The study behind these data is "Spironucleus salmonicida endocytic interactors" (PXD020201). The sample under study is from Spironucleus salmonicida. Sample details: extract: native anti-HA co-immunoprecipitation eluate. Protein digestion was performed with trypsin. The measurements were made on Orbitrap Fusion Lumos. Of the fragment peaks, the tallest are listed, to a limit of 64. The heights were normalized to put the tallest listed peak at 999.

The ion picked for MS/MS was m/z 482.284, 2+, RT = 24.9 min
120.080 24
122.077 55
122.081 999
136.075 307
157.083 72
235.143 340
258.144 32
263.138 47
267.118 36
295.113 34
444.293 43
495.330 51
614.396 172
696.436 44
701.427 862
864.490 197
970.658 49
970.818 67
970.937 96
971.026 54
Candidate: VYSGLLVGR (confidence 99%)
Modified residues: none | Formula: C44H74N12O12 | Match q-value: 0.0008 | From protein: Uncharacterized protein (SS50377_16416, V6LHM2) | Species: Spironucleus salmonicida
Fragment assignments: immonium Y at 136.075; a2 at 235.143; SGL internal at 258.144; b2 at 263.138; y4 at 444.293; y6 at 614.396; y7 at 701.427; y8 at 864.490